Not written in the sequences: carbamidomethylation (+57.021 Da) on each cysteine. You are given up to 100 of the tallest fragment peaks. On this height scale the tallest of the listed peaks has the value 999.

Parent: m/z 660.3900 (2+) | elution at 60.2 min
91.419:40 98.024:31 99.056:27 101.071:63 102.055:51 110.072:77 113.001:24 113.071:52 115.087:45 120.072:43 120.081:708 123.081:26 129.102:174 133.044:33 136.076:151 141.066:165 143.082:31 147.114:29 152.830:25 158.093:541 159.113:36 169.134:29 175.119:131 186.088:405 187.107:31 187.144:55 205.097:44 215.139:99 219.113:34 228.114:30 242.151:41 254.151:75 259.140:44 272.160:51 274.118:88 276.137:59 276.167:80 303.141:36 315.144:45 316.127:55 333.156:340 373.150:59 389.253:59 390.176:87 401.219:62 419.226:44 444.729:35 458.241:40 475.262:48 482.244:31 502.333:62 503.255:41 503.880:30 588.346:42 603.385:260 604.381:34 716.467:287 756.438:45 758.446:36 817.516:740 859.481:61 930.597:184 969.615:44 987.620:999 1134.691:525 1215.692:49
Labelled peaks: y1 = 175.119 | y2 = 276.167 | y3 = 389.253 | y4 = 502.333 | y5 = 603.385 | y6 = 716.467 | y7 = 817.516 | y8 = 930.597 | y9 = 987.620 | y10 = 1134.691 | b2 = 186.088 | b3 = 333.156 | b4 = 390.176 | y2-17 = 259.140 | y9-18 = 969.615 | b3-18 = 315.144 | b3-17 = 316.127 | b4-17 = 373.150 | a2 = 158.093 | int(LT-28) = 187.144 | int(FG) = 205.097 | int(LT) = 215.139 | int(AF) = 219.113 | int(GLT-18) = 254.151 | int(GLT) = 272.160 | int(AFG) = 276.137 | int(FGLT) = 419.226 | immonium F = 120.081
Hits:
1) NAFGLTLTLLTR	99%
PTMs: none; Calculated mass: 1318.7609 Da; Precursor error: +3.5 ppm; Source protein: Tyrosine--tRNA ligase (tyrS, B0ME17); Residues: 212-223; Species: Anaerostipes caccae; Precursor neutral mass: 1318.765 Da; Stretches of unproven order: N1-A2

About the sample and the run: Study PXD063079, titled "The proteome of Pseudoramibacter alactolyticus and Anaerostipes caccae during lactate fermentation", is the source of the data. Organisms in this study: Anaerostipes caccae and Pseudoramibacter alactolyticus. Conditions of this sample: material: cells; time: mid-exponential phase. The peptides result from digestion with trypsin. Instrument: Q Exactive, HCD.